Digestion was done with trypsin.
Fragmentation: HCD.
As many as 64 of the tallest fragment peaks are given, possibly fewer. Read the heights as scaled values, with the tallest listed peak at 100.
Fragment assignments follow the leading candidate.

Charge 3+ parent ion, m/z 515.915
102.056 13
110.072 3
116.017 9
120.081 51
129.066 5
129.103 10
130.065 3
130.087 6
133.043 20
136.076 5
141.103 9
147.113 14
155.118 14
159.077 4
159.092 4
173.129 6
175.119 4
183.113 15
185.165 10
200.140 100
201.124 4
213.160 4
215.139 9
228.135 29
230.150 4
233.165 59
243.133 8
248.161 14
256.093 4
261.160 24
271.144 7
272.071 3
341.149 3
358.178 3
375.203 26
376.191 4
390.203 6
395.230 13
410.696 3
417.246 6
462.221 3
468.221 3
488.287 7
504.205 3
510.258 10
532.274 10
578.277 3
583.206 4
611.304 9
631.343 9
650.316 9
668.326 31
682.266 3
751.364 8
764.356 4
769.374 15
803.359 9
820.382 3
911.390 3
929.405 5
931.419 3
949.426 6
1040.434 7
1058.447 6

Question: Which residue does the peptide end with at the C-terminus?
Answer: Lysine, written K.

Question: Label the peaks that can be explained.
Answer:
- y1+ +K, 147.113
- y2+ +T, 248.161
- y3+ +F, 395.230
- y4+ +D, 510.258
- y5+ +T, 611.304
- y6+ +G, 668.326
- y7+ +T, 769.374
- y8+ +C[Carbamidomethyl], 929.405
- y9+ +E, 1058.447
- b2+ +NI, 228.135
- b3+ +F, 375.203
- b4+ +I, 488.287
- y1-H2O+, 129.103
- y1-NH3+, 130.087
- y2-H2O+, 230.150
- y6-H2O+, 650.316
- y7-H2O+, 751.364
- y8-H2O+, 911.390
- y9-H2O+, 1040.434
- b3-NH3+, 358.178
- a2+, 200.140
- TG internal, 159.077
- IE-CO internal, 215.139
- IF-CO internal, 233.165
- IE internal, 243.133
- IF internal, 261.160
- FIE internal, 390.203
- imm E, 102.056
- imm F, 120.081
- imm C(cam), 133.043

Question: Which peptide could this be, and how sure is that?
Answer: NIFIEC[Carbamidomethyl]TGTDFTK, 0.99

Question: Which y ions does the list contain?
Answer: y1, y2, y3, y4, y5, y6, y7, y8 and y9.

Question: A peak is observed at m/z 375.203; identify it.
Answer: Identity of m/z 375.203: b3+ - the first 3 residues (NIF), charge 1+.

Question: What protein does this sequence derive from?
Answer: Phenylalanine--tRNA ligase beta subunit (FARSB, Q9NSD9), residues 250 to 262.

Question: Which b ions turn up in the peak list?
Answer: b2, b3 and b4.